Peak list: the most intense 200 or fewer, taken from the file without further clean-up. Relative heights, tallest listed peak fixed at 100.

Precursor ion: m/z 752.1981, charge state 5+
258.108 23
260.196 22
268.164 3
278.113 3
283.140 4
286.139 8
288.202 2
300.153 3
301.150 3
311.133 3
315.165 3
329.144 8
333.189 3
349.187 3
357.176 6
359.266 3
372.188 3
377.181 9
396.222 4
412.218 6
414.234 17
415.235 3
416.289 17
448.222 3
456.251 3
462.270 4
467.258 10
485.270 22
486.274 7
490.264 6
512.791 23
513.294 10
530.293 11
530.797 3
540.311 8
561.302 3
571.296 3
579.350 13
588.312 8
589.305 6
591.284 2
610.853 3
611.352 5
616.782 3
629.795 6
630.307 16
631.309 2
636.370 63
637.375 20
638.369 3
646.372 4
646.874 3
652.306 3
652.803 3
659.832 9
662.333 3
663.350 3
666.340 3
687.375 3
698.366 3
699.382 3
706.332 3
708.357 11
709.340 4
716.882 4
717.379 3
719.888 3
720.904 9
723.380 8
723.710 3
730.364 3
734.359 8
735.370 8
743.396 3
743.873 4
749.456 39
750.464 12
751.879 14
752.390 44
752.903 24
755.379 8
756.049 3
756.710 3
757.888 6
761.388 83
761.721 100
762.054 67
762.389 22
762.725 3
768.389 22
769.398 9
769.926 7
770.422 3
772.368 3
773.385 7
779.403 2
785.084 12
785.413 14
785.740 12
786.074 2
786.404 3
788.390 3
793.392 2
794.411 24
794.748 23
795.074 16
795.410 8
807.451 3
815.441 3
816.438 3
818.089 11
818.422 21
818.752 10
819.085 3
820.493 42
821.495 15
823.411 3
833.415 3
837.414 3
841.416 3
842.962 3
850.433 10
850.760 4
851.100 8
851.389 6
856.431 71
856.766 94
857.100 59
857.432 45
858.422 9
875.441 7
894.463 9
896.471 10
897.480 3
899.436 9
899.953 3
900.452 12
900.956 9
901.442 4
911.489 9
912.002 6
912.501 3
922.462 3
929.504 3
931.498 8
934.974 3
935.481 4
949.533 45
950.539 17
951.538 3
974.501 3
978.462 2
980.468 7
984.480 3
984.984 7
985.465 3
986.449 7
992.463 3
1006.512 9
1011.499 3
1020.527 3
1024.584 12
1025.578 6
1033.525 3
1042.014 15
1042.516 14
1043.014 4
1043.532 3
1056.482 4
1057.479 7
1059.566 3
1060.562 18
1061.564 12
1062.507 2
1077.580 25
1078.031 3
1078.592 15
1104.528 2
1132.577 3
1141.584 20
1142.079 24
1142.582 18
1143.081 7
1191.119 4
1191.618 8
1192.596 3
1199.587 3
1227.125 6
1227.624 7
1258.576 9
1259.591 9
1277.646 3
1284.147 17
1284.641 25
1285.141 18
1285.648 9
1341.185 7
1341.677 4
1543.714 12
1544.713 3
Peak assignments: y2+ +IK 260.196, y3+ +V 359.266, y4+ +G 416.289, y5+ +Y 579.350, y6+ +G 636.370, y7+ +I 749.456, y8+ +A 820.493, y9+ +E 949.533, y10+ +Q 1077.580, b3+ +LGD 286.139, b4+ +K 414.234, b5+ +A 485.270, b8+ +PAD 768.389, b9+ +K 896.471, b10+ +K 1024.584, b10++ 512.791, b12++ +PV 610.853, b13++ +A 646.372, b16++ +FVF 842.962, b17++ +H 911.489, b23++ 1141.584, b23+++ 761.388, b24++ +V 1191.119, b24+++ 794.411, b25+++ +A 818.089, b26++ +D 1284.147, b26+++ 856.431, y10-H2O+ 1059.566, y10-NH3+ 1060.562, y10-H2O++ 530.293, b4-H2O+ 396.222, b5-H2O+ 467.258, b18-NH3++ 931.498, b23-H2O++ 1132.577, QE internal 258.108, PVA internal 268.164, GYG internal 278.113, ADI internal 300.153, GDK internal 301.150, QEA-H2O internal 311.133, DKA internal 315.165, QEA internal 329.144, DIQ internal 357.176, GDKA internal 372.188, GYGV internal 377.181, DKAP internal 412.218, PVAF internal 415.235, PADKK internal 540.311, b5+ 13C 486.274, b10++ 13C 513.294, y10-H2O++ 13C 530.797, y6+ 13C 637.375, b13++ 13C 646.874, y7+ 13C 750.464, b23+++ 13C 761.721, b23+++ 13C2 762.054, b23+++ 13C3 762.389, b8+ 13C 769.398, b24+++ 13C 794.748, b25+++ 13C 818.422, b25+++ 13C2 818.752, b25+++ 13C3 819.085, y8+ 13C 821.495, b26+++ 13C 856.766, b26+++ 13C2 857.100, b26+++ 13C3 857.432, b9+ 13C 897.480, y9+ 13C 950.539, y9+ 13C2 951.538, y10-NH3+ 13C 1061.564, y10+ 13C 1078.592, b23++ 13C 1142.079, b23++ 13C2 1142.582, b23++ 13C3 1143.081, b24++ 13C 1191.618, b26++ 13C 1284.641, b26++ 13C2 1285.141, b26++ 13C3 1285.648
Proposed peptides: {"LGDKAPADKKPVAFVFHGGSGSDVADIQEAIGYGVIK": 0.99}
PTMs: none
Calculated monoisotopic mass: 3755.9523 Da
Precursor mass error: +0.5 ppm
Bond coverage: 23 of 36
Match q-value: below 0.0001
Protein: fructose-bisphosphate aldolase (FbaC2, Q84X64)
Protein positions: 308-344
Order not shown by the fragments: L1-D3, P6-D8, P11-V12, F14-F16, G18-D23, I36-K37

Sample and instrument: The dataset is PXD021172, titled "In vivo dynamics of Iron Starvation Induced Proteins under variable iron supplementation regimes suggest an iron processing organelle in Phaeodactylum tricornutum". Origin (species): Phaeodactylum tricornutum. Sample details: material: cells. The digest was prepared with trypsin. Instrument used: Q Exactive Plus.